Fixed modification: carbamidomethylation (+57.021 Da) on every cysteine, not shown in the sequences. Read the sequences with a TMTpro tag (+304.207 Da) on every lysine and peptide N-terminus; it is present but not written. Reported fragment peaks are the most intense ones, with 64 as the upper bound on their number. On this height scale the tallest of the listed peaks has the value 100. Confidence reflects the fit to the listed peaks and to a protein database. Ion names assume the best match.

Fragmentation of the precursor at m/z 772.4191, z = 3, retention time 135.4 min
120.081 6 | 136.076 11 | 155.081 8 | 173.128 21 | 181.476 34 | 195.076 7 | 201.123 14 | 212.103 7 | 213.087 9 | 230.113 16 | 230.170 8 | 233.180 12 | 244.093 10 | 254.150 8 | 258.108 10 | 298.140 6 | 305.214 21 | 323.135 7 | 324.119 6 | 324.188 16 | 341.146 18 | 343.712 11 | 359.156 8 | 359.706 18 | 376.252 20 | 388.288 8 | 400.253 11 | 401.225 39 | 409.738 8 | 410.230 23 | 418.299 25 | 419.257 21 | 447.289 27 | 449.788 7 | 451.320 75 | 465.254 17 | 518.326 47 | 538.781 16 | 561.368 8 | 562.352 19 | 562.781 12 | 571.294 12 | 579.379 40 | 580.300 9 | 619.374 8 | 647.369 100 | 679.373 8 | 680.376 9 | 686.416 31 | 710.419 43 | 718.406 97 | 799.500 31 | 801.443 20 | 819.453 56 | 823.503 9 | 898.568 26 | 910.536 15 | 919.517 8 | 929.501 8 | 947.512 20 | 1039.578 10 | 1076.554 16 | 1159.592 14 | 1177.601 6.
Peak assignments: 173.128 internal-TV-CO | 201.123 internal-TV | 212.103 internal-TQ-H2O | 230.113 internal-TQ | 258.108 internal-QE | 305.214 cleaved tag | 341.146 internal-TQE-H2O | 359.156 internal-TQE | 376.252 b1 | 447.289 b2 | 451.320 y1 | 518.326 b3 | 561.368 y2-H2O | 562.352 y2-NH3 | 579.379 y2 | 619.374 a4 | 647.369 b4 | 710.419 y3 | 718.406 b5 | 801.443 b6-H2O | 819.453 b6 | 823.503 y4 | 910.536 y5 | 919.517 a7 | 929.501 b7-H2O | 947.512 b7 | 1039.578 y6 | 1076.554 b8 | 1159.592 b9-H2O | 1177.601 b9
Rank 1: AAAEATQETVESLMQK
Conf.: 0.99
Could also be: none found
Chemical formula: C86[13C]14H169N21[15N]4O34S
Calculated mass: 2314.2336 Da
Matched intensity: 61%
Cleavages seen: 15 of 15
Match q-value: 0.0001
Observed mass: 2314.235 Da

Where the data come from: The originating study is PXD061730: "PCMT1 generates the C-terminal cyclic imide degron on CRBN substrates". Species listed for the study: Homo sapiens and Mus musculus. Experimental condition: run type: fraction series; material: hippocampus; tmt channels: wild type and Crbn knockout mice (4 each); fraction: 7. The protease used was trypsin. The fragmentation method was HCD, and the measurements were made on Orbitrap Eclipse.